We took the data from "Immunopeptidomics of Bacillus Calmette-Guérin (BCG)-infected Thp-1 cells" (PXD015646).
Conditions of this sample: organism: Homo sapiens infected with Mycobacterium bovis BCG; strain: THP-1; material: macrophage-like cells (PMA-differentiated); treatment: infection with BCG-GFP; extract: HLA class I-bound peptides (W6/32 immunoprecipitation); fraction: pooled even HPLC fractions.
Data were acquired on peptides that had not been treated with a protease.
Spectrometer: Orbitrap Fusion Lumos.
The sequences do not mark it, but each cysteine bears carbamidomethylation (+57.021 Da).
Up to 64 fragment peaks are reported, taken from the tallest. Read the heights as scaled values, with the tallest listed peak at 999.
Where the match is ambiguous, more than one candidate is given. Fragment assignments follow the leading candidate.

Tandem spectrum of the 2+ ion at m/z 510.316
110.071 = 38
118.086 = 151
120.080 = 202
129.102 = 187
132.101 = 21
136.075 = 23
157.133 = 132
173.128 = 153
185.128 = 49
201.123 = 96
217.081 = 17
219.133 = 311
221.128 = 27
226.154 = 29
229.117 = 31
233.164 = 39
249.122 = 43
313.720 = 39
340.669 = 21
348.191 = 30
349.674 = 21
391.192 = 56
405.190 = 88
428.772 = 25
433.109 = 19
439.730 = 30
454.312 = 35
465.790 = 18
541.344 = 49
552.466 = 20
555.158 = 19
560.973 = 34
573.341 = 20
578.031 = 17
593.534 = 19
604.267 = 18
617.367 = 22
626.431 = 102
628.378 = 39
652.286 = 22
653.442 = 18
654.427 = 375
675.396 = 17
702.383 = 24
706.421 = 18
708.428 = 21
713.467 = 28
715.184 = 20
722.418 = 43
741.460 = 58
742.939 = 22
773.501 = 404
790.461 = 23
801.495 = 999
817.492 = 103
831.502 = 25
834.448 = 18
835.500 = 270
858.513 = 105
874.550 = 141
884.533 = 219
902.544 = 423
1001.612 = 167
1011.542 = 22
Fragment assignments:
118.086,y1+
219.133,y2+
722.418,y6+
835.500,y7+
185.128,b2+
454.312,b4+
541.344,b5+
654.427,b6+
801.495,b7+
902.544,b8+
201.123,y2-H2O+
348.191,y3-H2O+
817.492,y7-H2O+
465.790,y8-H2O++
884.533,b8-H2O+
157.133,a2+
626.431,a6+
773.501,a7+
874.550,a8+
221.128,internal FT-CO
249.122,internal FT
120.080,Imm-F
Matches:
* ALLRSLFTV (prob. 99%)
PTMs: none
Elemental formula: C48H82N12O12
Theoretical neutral mass: 1018.6175 Da
Share of listed intensity explained: 72%
Cleavages seen: 7 of 8
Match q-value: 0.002
Order not fixed by the main ion series: A1-L2